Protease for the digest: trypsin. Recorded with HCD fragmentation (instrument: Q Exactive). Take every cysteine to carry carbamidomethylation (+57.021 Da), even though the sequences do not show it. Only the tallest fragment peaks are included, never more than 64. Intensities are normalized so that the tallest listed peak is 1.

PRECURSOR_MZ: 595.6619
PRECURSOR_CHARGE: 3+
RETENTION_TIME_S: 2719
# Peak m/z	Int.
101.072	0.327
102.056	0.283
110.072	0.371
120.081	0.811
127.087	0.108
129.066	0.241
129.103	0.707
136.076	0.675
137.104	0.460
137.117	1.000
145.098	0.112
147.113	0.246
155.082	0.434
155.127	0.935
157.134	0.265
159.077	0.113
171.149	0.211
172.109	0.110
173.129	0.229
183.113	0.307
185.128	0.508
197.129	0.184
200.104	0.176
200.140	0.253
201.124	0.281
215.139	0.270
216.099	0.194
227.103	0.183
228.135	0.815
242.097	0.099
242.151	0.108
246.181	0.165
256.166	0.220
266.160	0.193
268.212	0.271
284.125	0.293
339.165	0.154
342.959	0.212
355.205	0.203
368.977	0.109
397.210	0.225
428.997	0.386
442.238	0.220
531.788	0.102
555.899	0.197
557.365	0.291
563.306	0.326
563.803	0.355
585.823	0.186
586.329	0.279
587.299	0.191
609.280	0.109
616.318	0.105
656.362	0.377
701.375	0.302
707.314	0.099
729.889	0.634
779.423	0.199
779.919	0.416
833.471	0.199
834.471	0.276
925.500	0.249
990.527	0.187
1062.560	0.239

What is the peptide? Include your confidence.
AGVVGPELHEQLLSAEK[Label:13C(6)15N(2)]
ID confidence: confident, 99%

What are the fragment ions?
y(1) 155.127 | y(3) 355.205 | y(4) 442.238 | y(8) 925.500 | y(9) 1062.560 | y(9)^2 531.788 | y(12)^2 701.375 | y(13)^2 729.889 | y(14)^2 779.423 | b(2) 129.066 | b(3) 228.135 | y(1)-18 137.117 | y(2)-18 266.160 | a(2) 101.072 | a(3) 200.140 | internal GVV 256.166 | internal GPE 284.125 | internal GPEL 397.210 | imm E 102.056 | imm H 110.072

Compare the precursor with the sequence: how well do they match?
Against the calculated m/z of 595.6593, the error is +4.4 ppm.